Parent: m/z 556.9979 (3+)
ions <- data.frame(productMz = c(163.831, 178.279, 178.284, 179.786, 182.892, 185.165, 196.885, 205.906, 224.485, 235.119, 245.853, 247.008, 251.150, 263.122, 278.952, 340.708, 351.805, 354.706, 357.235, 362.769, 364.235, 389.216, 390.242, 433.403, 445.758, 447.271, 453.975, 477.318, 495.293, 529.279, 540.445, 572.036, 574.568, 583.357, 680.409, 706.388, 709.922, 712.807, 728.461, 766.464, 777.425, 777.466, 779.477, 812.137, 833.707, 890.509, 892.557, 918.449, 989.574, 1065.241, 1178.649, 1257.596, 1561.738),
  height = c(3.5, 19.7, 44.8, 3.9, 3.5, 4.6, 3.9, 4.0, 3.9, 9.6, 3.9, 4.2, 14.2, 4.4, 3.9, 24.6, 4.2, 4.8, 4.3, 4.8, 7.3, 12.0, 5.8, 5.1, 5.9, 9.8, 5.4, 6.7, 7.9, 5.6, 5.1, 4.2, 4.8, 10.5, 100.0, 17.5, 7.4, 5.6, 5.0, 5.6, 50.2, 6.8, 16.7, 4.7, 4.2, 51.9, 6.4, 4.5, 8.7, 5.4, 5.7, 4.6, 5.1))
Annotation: 583.36 y5+; 680.41 y6+ +P; 340.71 y6++; 779.48 y7+ +V; 390.24 y7++; 892.56 y8+ +L; 709.92 y14++; 766.46 y15++ +L; 251.15 b2+ +HL; 364.24 b3+ +I; 477.32 b4+ +I; 706.39 b7+ +GGD; 777.43 b8+ +A; 389.22 b8++; 890.51 b9+ +L; 445.76 b9++; 989.57 b10+ +V; 495.29 b10++; 235.12 internal PH; 447.27 internal LVPH
Peptide call: HLIIGGDALVPHIVSK
Chance of being right: 99%
Modifications: none; Calculated monoisotopic mass: 1667.9723 Da; Precursor mass error: -0.2 ppm; Share of listed intensity explained: 65%; Protein match: Surfactin synthase subunit 2 (srfAB, Q04747); Location: 723-738; Species: Bacillus subtilis; Order taken from the database: G5-D7, H12-K16

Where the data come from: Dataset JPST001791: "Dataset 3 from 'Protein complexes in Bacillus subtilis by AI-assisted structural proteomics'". In terms of species, the sample is from Bacillus subtilis subsp. subtilis str. 168. Sample details: strain: 168; material: cells, soluble proteome; treatment: in-cell crosslinking with DSSO; extract: crosslinked peptides enriched by cation exchange and size exclusion chromatography. The protease here was trypsin. Run on Orbitrap Fusion Lumos.